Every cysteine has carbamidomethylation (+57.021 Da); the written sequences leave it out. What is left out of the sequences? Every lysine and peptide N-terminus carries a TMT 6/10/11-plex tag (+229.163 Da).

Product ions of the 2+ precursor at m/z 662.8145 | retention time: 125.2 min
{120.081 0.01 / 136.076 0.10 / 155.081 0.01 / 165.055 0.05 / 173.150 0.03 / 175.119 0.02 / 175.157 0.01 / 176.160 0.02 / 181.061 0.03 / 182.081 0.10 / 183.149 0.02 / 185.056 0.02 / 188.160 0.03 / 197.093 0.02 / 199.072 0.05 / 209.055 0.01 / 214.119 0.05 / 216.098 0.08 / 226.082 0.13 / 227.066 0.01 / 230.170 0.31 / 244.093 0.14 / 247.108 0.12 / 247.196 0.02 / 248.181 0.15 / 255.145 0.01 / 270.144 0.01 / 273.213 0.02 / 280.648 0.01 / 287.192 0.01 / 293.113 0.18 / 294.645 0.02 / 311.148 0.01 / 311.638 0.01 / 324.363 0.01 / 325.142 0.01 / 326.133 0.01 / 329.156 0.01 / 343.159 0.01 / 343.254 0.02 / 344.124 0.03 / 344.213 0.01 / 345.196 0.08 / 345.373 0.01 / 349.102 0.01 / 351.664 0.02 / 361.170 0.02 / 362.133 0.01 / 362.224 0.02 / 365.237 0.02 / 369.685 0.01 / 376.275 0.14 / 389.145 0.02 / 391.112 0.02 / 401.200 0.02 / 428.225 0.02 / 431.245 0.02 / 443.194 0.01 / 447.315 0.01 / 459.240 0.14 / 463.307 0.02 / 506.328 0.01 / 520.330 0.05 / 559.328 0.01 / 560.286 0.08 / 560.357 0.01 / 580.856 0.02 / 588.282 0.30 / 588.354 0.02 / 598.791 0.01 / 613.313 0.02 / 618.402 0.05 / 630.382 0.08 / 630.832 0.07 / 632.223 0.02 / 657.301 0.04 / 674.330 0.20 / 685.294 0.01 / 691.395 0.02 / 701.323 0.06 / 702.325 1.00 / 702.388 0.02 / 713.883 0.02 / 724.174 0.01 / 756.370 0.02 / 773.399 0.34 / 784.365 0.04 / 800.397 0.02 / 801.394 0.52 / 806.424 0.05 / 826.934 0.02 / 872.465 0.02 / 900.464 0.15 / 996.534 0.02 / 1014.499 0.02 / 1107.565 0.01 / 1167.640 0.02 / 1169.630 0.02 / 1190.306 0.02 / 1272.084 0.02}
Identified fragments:
  182.08 y1
  345.20 b1
  459.24 b2
  588.28 b3
  702.33 b4
  801.39 b5
  900.46 b6
  1014.50 b7
  293.11 y2-H2O
  685.29 b4-NH3
  784.37 b5-NH3
  431.25 a2
  560.29 a3
  674.33 a4
  773.40 a5
  872.47 a6
  214.12 int(NV)
  216.10 int(NE-CO)
  226.08 int(NE-H2O)
  244.09 int(NE)
  343.16 int(ENV)
  136.08 immonium Y
  230.17 intact tag
Possible sequences:
- DNENVVNEY - 99%
Calculated monoisotopic mass: 1323.6146 Da
Precursor mass error: -0.1 ppm
Explained intensity: 67%
Backbone bonds with an ion: 8 of 8
From protein: Fibrinogen beta chain (FGB, P02675)
Protein's organism: Homo sapiens
Cleavage: one end was not made by the enzyme
Order not shown by the fragments: none

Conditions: The sample originates from Homo sapiens. Peptides were produced with trypsin as the protease. Spectra from Q Exactive, fragmentation method HCD.